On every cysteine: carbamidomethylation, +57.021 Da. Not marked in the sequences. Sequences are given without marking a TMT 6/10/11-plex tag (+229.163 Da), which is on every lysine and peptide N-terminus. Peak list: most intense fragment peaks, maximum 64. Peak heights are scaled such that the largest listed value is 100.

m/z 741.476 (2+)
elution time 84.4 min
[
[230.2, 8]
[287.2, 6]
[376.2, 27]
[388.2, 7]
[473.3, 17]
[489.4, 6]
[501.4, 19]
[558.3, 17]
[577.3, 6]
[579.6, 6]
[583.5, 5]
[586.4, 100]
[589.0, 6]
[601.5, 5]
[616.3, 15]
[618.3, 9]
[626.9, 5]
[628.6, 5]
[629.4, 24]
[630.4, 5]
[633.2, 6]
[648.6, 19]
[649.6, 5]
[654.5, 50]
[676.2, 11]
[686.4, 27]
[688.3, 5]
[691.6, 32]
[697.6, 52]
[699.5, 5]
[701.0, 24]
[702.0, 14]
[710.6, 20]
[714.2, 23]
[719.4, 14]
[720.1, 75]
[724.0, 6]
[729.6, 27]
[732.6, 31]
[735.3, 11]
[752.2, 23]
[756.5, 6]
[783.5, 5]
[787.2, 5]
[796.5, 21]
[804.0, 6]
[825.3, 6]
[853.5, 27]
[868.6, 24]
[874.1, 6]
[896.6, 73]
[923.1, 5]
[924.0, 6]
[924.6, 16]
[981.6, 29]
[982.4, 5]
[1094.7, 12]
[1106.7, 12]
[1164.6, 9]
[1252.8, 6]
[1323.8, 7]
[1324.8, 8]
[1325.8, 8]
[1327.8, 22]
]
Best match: GTIGAGPIPIK (prob. 99%)
Modified residues: only the fixed ones
Molecular formula: C63[13C]8H122N14[15N]2O17
Explained intensity: 47%
Cleavages seen: 10 of 10
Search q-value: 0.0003
Taxon: Homo sapiens
Order not shown by the fragments: none
Explained peaks:
| m/z | ion |
|---|---|
| 376.2 | y1+ |
| 489.4 | y2+ |
| 586.4 | y3+ |
| 699.5 | y4+ |
| 796.5 | y5+ |
| 853.5 | y6+ |
| 924.6 | y7+ |
| 981.6 | y8+ |
| 1094.7 | y9+ |
| 287.2 | b1+ |
| 388.2 | b2+ |
| 501.4 | b3+ |
| 558.3 | b4+ |
| 629.4 | b5+ |
| 686.4 | b6+ |
| 783.5 | b7+ |
| 896.6 | b8+ |
| 1106.7 | b10+ |
| 473.3 | a3+ |
| 868.6 | a8+ |
| 732.6 | precursor-H2O++ |
| 630.4 | b5+ isotope |
| 982.4 | y8+ isotope |

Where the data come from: Species sampled: Homo sapiens. Recorded for this sample: fraction: 17. Enzyme used for proteolysis: trypsin. How were the spectra acquired? On Orbitrap Fusion Lumos, using CID. Fragment m/z values are accurate only to about 0.5.